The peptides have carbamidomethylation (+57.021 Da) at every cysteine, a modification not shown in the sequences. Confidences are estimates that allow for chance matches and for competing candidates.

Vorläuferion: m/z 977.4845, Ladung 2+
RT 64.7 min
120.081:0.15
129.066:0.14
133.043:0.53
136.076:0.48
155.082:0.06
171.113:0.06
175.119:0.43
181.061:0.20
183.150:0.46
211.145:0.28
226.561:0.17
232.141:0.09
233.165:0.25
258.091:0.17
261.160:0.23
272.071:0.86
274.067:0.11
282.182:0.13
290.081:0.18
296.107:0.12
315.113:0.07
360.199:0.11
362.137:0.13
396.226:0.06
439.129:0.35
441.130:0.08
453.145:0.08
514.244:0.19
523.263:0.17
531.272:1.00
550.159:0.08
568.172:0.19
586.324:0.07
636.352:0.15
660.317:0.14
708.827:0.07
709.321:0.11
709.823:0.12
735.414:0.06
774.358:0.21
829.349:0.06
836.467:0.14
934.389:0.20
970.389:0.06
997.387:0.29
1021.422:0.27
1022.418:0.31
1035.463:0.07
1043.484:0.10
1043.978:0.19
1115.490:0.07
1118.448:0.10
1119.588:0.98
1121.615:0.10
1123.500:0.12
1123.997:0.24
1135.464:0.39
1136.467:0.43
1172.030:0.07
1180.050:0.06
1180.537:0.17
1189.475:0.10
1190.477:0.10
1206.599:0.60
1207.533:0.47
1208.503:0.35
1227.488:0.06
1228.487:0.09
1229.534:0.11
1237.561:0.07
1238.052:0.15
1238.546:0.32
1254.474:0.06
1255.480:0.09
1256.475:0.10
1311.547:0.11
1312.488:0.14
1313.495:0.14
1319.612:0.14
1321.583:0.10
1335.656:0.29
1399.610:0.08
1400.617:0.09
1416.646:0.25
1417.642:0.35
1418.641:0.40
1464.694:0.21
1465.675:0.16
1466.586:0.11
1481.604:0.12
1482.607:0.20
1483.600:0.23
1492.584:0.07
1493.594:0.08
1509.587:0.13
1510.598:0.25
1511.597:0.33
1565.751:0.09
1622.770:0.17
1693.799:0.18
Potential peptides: {"IFAGTEESPGETVLYQGR": "99%"}
Molecular formula: C86H132N22O30; Calculated mass: 1952.9480 Da; Explained intensity: 24%; Cleavages seen: 14 of 17; Organism: Fervidobacterium pennivorans; Precursor neutral mass: 1952.954 Da; Order not fixed by the main ion series: I1-F2, P9-E11
Matched peaks: immonium F at 120.081, immonium Y at 136.076, y1 at 175.119, y2 at 232.141, a2 at 233.165, b2 at 261.160, y3 at 360.199, y4 at 523.263, y5 at 636.352, y6 at 735.414, y7 at 836.467, y10 at 1119.588, y11 at 1206.599, y12 at 1335.656, y13 at 1464.694, y14 at 1565.751, y15 at 1622.770, y16 at 1693.799

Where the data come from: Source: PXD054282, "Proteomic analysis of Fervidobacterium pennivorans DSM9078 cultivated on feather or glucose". The analysed material came from Fervidobacterium pennivorans DSM 9078. enzyme=trypsin. Mass spectrometer used: Orbitrap Exploris 480.